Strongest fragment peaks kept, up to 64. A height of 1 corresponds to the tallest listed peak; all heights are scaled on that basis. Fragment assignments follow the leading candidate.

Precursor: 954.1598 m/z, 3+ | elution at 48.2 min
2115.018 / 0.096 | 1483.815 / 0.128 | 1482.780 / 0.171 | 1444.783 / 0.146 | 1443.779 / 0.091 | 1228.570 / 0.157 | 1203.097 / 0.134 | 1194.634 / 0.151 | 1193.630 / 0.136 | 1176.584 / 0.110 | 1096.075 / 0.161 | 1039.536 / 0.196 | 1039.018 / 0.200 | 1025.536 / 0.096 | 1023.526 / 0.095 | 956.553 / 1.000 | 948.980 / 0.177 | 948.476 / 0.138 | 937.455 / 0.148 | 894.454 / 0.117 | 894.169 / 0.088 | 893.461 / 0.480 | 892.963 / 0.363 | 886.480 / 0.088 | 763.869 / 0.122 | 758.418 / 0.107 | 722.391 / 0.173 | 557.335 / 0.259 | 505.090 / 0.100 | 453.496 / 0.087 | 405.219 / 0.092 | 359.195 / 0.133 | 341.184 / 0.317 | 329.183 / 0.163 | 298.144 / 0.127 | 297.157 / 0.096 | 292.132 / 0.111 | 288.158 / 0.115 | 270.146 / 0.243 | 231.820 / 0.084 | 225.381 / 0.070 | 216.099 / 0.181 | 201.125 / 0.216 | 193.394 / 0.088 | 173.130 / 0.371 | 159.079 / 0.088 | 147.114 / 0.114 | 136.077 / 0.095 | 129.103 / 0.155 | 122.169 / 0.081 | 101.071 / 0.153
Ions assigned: Imm-Q 101.07, y1-H2O 129.10, Imm-Y 136.08, y1 147.11, a2 173.13, b2 201.13, b3-H2O 270.15, b3 288.16, int AEP 298.14, int SQL 329.18, b4-H2O 341.18, b4 359.20, int QLY 405.22, y5 557.34, y13++ 722.39, prec-NH3+++ 948.48, y9 1023.53, y11 1193.63, y11 isotope 1194.63, y13 1443.78, y13 isotope 1444.78
Suggested sequence: SLSAVSQLYQPENHLGLHQ[+0.9840]AEPAEIK
Confidence in the match: 85%
Next best: -
Modifications: deamidation on Q19
Chemical formula: C126H198N34O42
Monoisotopic mass: 2859.4403 Da
Precursor mass error: +6.0 ppm
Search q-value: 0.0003
Precursor neutral mass: 2859.458 Da
Stretches of unproven order: S1-L2, V5-N13, H14-L15, G16-L17, H18-E21, P22-I25

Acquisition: The origin of the sample is Saccharomyces cerevisiae. The sample: material: mitochondria; genotype: fmp40 deletion; method: Orbitrap Exploris 480, DDA positive mode. Proteins were proteolysed with trypsin. Note that fragmentation was by HCD.